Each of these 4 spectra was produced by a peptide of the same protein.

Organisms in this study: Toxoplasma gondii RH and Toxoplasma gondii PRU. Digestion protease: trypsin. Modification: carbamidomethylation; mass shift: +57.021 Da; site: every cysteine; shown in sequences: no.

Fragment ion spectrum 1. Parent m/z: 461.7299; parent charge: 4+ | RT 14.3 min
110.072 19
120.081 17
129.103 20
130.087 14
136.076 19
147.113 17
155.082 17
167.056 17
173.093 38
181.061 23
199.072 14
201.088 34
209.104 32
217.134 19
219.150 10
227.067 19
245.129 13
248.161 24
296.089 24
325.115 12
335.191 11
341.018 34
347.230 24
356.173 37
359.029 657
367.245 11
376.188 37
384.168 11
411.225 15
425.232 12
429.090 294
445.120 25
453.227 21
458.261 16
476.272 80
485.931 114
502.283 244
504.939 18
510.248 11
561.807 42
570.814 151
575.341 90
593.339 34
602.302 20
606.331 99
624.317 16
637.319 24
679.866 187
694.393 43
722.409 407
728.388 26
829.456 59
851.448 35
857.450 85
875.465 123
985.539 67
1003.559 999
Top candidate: EDSGPFAHPIRPETYK, probability 0.99
Fragment matches: 110.072: imm. H, 120.081: imm. F, 129.103: y1-H2O, 130.087: y1-NH3, 136.076: imm. Y, 147.113: y1, 155.082: internal GP, 209.104: internal AH, 217.134: internal PF-CO, 227.067: b2-H2O, 245.129: internal PF, 335.191: y8^3, 356.173: internal FAH, 367.245: internal PIR, 411.225: y3, 453.227: internal PFAH, 485.931: y12^3, 502.283: y8^2, 504.939: y13^3, 561.807: y9-H2O^2, 570.814: y9^2, 593.339: internal PIRPE, 606.331: y10^2, 637.319: y5, 679.866: y11^2, 694.393: internal PIRPET, 728.388: y12^2, 1003.559: y8

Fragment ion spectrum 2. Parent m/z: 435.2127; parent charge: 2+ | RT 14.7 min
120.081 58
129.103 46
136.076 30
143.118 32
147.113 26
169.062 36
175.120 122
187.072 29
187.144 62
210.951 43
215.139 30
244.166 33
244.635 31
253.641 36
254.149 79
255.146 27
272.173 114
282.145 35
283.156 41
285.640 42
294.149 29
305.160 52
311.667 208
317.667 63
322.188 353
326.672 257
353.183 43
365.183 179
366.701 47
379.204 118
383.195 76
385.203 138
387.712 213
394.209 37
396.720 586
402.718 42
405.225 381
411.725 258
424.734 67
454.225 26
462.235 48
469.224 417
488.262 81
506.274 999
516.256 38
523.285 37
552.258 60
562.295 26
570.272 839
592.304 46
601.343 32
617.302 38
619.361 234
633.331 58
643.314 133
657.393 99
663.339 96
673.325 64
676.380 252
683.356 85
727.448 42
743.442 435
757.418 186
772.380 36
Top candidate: EGLTM[+15.9949]FR, probability 0.99
Fragment matches: 120.081: imm. F, 169.062: b2-H2O, 175.120: y1, 187.072: b2, 253.641: y4-CH4SO^2, 282.145: b3-H2O, 285.640: y4^2, 305.160: y2-NH3, 322.188: y2, 383.195: b4-H2O, 405.225: y3-CH4SO, 469.224: y3, 506.274: y4-CH4SO, 552.258: y4-H2O, 570.272: y4, 619.361: y5-CH4SO, 676.380: y6-CH4SO, 683.356: y5

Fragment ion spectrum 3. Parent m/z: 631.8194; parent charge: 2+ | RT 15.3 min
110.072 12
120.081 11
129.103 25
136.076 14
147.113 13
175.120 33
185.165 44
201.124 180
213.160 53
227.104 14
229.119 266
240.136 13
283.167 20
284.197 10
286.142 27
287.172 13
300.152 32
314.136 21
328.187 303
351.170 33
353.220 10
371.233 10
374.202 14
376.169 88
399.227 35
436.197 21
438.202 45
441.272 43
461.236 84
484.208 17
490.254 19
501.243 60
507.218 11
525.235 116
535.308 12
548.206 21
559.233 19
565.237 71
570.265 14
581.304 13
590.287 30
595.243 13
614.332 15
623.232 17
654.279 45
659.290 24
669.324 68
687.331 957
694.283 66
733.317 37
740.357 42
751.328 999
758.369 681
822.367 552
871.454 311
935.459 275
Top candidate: DIVIAPESSM[+15.9949]GK, probability 0.99
Fragment matches: 129.103: y1-H2O, 147.113: y1, 185.165: internal IV-CO, 201.124: a2, 213.160: internal IV, 227.104: internal PE, 229.119: b2, 284.197: internal VIA, 287.172: y3-CH4SO, 314.136: internal PES, 328.187: b3, 351.170: y3, 374.202: y4-CH4SO, 376.169: y7^2, 438.202: y4, 441.272: b4, 461.236: y5-CH4SO, 525.235: y5, 548.206: internal PESSM[+15.9949], 654.279: y6, 687.331: y7-CH4SO, 733.317: y7-H2O, 751.328: y7, 758.369: y8-CH4SO, 822.367: y8, 871.454: y9-CH4SO, 935.459: y9

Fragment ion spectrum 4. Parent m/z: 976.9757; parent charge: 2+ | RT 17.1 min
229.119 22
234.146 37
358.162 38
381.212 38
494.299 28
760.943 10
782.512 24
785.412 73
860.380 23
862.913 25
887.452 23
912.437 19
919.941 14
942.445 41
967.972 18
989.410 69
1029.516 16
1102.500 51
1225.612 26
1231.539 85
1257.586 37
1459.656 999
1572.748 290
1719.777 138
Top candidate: VEEIEEGRVSESDLFSK, probability 0.99
Fragment matches: 229.119: b2, 234.146: y2, 358.162: b3, 381.212: y3, 494.299: y4, 862.913: y15^2, 912.437: y8, 942.445: b8, 967.972: precursor-H2O^2, 1257.586: b11, 1459.656: b13, 1572.748: b14, 1719.777: b15

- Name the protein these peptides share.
  Aminopeptidase N, putative (BN1205_065140, B9Q7I5, Toxoplasma gondii).

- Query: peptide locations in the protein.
  EGLTMFR (399-405), EDSGPFAHPIRPETYK (434-449), VEEIEEGRVSESDLFSK (664-680), DIVIAPESSMGK (691-702).

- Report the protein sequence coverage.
  In residues: 52 of 970, or 5%.